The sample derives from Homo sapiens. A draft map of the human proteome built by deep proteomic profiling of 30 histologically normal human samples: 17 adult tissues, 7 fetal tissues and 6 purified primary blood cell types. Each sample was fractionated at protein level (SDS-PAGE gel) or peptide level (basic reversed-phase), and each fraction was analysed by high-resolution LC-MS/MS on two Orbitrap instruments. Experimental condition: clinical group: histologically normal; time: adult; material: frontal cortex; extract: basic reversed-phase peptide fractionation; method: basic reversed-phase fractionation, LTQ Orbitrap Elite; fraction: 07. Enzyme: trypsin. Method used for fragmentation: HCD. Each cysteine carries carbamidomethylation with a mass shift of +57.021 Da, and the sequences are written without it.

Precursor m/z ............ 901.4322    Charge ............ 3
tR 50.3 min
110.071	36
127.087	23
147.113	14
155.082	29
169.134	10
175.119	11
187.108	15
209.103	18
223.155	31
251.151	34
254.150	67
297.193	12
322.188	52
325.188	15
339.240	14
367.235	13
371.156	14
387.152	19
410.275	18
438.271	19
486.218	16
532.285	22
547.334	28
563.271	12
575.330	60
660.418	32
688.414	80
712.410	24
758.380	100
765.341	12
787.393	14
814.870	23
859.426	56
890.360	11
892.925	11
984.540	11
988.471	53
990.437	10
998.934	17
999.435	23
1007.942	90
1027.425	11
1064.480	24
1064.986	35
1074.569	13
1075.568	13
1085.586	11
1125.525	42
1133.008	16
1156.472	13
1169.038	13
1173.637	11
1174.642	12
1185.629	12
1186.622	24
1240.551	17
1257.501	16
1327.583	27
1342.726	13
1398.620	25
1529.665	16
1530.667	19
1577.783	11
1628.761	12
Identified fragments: 110.071 is immonium H, 127.087 is a2+, 155.082 is b2+, 175.119 is y1+, 209.103 is internal AH, 223.155 is internal HL-CO, 251.151 is internal HL, 254.150 is b3+, 322.188 is internal LAH, 339.240 is a4+, 367.235 is b4+, 387.152 is internal PSSD, 410.275 is a5+, 438.271 is b5+, 486.218 is y10-NH3++, 532.285 is y6+, 547.334 is a6+, 563.271 is y11++, 575.330 is b6+, 660.418 is a7+, 688.414 is b7+, 758.380 is y8+, 765.341 is y15++, 814.870 is y16++, 859.426 is y9+, 988.471 is y10+, 998.934 is y20-H2O++, 999.435 is y20-NH3++, 1007.942 is y20++, 1064.480 is y21++, 1064.986 is y21++ 13C, 1074.569 is b11+, 1075.568 is b11+ 13C, 1125.525 is y11+, 1133.008 is y22++, 1173.637 is b12+, 1174.642 is b12+ 13C, 1240.551 is y12+, 1327.583 is y13+, 1398.620 is y14+, 1529.665 is y15+, 1530.667 is y15+ 13C, 1577.783 is b16+
Likeliest peptide: GPVLAHLPSSDVMASN[Deamidated]HETPEATGAGR
Assignment confidence: 99%
Molecular formula: C113H180N34O41S | Calculated mass: 2701.2766 Da | Error: -0.7 ppm | Protein's organism: Homo sapiens